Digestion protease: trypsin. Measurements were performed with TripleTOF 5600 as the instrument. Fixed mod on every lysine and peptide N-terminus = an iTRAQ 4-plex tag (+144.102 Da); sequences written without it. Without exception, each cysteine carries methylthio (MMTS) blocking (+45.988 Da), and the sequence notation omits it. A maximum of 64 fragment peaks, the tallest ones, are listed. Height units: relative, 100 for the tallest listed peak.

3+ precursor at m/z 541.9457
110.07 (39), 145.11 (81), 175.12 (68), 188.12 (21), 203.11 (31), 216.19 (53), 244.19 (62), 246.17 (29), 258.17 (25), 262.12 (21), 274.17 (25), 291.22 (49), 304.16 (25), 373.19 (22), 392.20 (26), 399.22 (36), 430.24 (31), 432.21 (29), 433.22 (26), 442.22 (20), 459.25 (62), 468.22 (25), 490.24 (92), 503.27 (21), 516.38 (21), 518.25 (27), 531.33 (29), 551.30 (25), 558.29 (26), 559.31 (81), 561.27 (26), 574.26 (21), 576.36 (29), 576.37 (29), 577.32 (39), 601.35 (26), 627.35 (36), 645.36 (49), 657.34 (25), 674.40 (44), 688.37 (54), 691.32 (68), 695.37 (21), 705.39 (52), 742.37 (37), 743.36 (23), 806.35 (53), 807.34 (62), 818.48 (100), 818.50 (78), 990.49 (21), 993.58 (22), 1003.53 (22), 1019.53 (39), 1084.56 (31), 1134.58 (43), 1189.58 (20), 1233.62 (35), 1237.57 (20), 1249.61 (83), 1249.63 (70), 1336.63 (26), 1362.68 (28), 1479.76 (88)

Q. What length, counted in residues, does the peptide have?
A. 11 residues long.

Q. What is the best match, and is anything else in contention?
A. VMDSNDLEKER (0.99)

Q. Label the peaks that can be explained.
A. y1 = 175.12 | y2 = 304.16 | b3 = 490.24 | y3 = 576.36 | y4-17 = 688.37 | b5 = 691.32 | y4 = 705.39 | b6 = 806.35 | y5 = 818.48 | y8 = 1134.58 | y9 = 1249.61